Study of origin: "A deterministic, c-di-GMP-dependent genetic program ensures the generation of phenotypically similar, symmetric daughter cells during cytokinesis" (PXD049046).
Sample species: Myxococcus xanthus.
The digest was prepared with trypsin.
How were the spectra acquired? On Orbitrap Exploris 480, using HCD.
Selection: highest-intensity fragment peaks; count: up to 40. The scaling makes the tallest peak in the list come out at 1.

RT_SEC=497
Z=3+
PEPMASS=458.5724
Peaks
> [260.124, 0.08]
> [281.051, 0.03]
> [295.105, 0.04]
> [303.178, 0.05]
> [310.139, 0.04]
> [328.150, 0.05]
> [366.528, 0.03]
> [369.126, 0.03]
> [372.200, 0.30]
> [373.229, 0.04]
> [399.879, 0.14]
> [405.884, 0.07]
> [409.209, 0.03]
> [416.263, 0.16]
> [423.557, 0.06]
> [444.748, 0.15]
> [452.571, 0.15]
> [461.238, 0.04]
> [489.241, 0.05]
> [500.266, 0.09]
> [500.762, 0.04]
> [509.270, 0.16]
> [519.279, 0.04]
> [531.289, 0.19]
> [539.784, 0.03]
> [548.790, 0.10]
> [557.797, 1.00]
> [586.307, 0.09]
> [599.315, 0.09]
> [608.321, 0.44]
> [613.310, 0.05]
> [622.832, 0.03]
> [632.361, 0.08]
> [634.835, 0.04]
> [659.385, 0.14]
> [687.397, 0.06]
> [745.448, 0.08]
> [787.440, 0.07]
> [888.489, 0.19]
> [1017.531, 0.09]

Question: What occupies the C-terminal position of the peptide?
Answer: Arginine, symbol R.

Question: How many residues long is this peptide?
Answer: 12 residues.

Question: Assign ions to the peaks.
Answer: 303.18 = y2 +QR | 416.26 = y3 +L | 531.29 = y4 +D | 659.39 = y5 +K | 787.44 = y6 +Q | 888.49 = y7 +T | 444.75 = y7++ | 1017.53 = y8 +E | 509.27 = y8++ | 557.80 = y9++ +P | 372.20 = y9+++ | 608.32 = y10++ +T | 405.88 = y10+++ | 260.12 = b3 +SAT | 500.27 = y8-H2O++ | 500.76 = y8-NH3++ | 548.79 = y9-H2O++ | 599.32 = y10-H2O++ | 634.84 = y11-H2O++ | 452.57 = precursor-H2O+++ | 310.14 = int TPE-H2O | 328.15 = int TPE

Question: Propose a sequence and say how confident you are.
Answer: SATPETQKDLQR
Assignment confidence: 0.99